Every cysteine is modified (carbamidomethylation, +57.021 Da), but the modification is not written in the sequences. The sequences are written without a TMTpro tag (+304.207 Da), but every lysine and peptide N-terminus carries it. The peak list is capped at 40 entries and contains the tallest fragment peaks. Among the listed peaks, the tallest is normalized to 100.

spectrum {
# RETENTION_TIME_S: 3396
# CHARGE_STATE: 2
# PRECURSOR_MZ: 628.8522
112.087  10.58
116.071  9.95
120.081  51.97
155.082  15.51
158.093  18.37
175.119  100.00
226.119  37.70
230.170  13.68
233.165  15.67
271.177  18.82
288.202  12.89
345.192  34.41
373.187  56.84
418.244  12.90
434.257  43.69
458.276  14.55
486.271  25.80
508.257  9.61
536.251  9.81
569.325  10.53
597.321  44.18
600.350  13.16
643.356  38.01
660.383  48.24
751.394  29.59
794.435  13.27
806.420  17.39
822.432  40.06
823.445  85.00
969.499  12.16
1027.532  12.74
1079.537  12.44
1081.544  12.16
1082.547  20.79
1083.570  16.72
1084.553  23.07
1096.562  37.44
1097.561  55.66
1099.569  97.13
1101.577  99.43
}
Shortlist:
  EYPGAFIR, very strong
Mods: only the fixed ones
Calculated mass: 1255.6886 Da
Precursor error: +1.0 ppm
Observed mass: 1255.690 Da
Residues whose order the peaks leave open: P3-G4
Matched peaks: 175.119: y1, 288.202: y2, 660.383: y6, 823.445: y7, 434.257: b1, 597.321: b2, 751.394: b4, 822.432: b5, 969.499: b6, 158.093: y1-NH3, 271.177: y2-NH3, 418.244: y3-NH3, 643.356: y6-NH3, 806.420: y7-NH3, 569.325: a2, 794.435: a5, 155.082: internal PG, 226.119: internal PGA, 373.187: internal PGAF, 486.271: internal PGAFI, 112.087: imm. R-NH3, 120.081: imm. F

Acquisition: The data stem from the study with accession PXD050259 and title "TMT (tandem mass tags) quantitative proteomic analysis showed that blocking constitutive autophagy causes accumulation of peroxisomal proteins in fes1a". The biological material was derived from Arabidopsis thaliana. For digestion, trypsin was used. Spectra were acquired by HCD fragmentation; the instrument was Q Exactive HF.